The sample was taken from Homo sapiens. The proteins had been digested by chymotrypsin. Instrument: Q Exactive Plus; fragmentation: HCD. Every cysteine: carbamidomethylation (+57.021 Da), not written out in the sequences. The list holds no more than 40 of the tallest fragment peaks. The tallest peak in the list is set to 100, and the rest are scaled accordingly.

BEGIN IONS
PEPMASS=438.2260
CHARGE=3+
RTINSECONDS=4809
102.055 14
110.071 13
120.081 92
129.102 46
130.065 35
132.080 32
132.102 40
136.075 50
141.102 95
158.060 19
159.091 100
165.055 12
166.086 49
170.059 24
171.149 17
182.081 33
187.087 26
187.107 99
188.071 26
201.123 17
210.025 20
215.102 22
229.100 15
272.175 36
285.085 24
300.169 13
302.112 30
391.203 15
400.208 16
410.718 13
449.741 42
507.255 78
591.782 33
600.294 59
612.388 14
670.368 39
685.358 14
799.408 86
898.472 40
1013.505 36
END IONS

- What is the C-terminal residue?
  Phenylalanine, F.

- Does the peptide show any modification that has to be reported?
  Negative.

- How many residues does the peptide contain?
  Peptide length = 10 residues.

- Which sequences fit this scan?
  LWDVEGRKYF [0.99]

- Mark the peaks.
  E immonium at 102.055, F immonium at 120.081, Y immonium at 136.075, W immonium at 159.091, y1 at 166.086, int(DV-CO) at 187.107, int(DV) at 215.102, a2 at 272.175, b2 at 300.169, int(WD) at 302.112, y6-H2O 2+ at 391.203, y6 2+ at 400.208, y7 2+ at 449.741, y8 2+ at 507.255, y9-NH3 2+ at 591.782, y9 2+ at 600.294, y5 at 670.368, y6 at 799.408, y7 at 898.472, y8 at 1013.505

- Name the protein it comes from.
  Ornithine aminotransferase, mitochondrial (OAT, P04181), residues 70 to 79.

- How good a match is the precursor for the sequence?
  The calculated m/z is 438.2277, so the error is -3.8 ppm.

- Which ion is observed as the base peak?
  The peak at m/z 159.091 comes from W immonium, that is, the immonium ion of tryptophan.

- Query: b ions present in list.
  b2.